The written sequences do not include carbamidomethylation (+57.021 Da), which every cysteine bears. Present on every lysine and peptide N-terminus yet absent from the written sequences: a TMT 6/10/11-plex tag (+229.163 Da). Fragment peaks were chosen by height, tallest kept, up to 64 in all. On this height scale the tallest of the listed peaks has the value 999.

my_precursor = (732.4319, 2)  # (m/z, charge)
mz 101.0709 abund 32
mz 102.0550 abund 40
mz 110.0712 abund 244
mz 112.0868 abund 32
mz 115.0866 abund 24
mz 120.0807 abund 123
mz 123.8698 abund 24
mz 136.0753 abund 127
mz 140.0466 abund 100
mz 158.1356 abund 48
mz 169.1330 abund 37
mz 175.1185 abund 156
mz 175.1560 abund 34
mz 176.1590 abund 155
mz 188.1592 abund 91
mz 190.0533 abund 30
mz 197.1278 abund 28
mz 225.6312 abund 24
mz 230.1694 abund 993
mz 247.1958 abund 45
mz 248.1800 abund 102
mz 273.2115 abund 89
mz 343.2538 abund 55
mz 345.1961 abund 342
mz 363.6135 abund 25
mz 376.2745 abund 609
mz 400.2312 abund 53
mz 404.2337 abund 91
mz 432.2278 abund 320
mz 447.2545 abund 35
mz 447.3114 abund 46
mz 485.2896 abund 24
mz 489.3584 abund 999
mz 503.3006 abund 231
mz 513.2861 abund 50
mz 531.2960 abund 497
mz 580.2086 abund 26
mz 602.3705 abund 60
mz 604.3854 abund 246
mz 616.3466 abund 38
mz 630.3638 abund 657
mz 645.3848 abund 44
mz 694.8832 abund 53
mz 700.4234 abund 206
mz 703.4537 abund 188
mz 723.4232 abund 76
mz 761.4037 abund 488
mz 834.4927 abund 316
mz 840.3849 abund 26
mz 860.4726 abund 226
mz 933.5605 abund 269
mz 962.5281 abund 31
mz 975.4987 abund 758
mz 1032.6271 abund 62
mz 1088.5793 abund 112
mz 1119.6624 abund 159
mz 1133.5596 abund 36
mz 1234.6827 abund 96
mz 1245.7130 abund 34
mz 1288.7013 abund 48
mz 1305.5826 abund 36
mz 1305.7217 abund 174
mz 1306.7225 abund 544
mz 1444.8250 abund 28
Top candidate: DSVVMVDIK (0.99)
Mods: only the fixed ones | Calculated mass: 1462.8471 Da | Explained intensity: 70% | Backbone bonds with an ion: 8 of 8 | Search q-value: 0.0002 | Precursor neutral mass: 1462.849 Da | Residues whose order the peaks leave open: none
Fragment matches: [(376.2745, "y1"), (489.3584, "y2"), (604.3854, "y3"), (703.4537, "y4"), (834.4927, "y5"), (933.5605, "y6"), (1032.6271, "y7"), (1119.6624, "y8"), (345.1961, "b1"), (432.2278, "b2"), (531.2960, "b3"), (630.3638, "b4"), (761.4037, "b5"), (860.4726, "b6"), (975.4987, "b7"), (1088.5793, "b8"), (513.2861, "b3-H2O"), (404.2337, "a2"), (503.3006, "a3"), (602.3705, "a4"), (723.4232, "prec-H2O^2+"), (230.1694, "intact tag")]

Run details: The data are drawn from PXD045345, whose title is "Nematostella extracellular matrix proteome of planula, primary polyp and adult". Sample: Nematostella vectensis. Proteins were digested with trypsin. The measurements were made on Q Exactive.